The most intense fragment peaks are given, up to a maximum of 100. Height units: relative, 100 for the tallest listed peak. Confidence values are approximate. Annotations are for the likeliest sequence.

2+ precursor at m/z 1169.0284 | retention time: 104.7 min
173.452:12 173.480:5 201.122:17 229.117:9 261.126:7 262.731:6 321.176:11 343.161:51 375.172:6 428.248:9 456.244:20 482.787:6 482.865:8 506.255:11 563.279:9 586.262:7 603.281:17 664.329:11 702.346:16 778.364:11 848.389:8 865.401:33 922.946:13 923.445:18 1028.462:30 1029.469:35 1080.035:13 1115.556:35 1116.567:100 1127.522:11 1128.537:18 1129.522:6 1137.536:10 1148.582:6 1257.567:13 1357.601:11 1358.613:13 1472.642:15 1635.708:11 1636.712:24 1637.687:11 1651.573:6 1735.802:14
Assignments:
- 321.176: y3
- 506.255: y5
- 563.279: y6
- 664.329: y7
- 778.364: y8
- 1028.462: y10
- 1127.522: y11
- 1357.601: y13
- 1635.708: y15
- 229.117: b2
- 343.161: b3
- 456.244: b4
- 603.281: b5
- 702.346: b6
- 865.401: b7
- 1472.642: b12
- 586.262: b5-NH3
- 848.389: b7-NH3
- 201.122: a2
- 428.248: a4
- 261.126: internal-IM(+15.99)
- 1029.469: y10 13C
- 1358.613: y13 13C
First choice: DINIM(+15.99)VYDTEVYSNTGGQSSK
Estimated confidence: confident, 99%
Molecular formula: C98H153N25O39S
Share of listed intensity explained: 53%
Precursor neutral mass: 2336.042 Da

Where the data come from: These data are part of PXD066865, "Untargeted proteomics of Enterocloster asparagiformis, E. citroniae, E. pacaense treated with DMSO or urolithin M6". Recorded for this sample: material: cell lysate; treatment: vehicle (DMSO); time: 4 h. Digestion: trypsin. MS used: Orbitrap Fusion.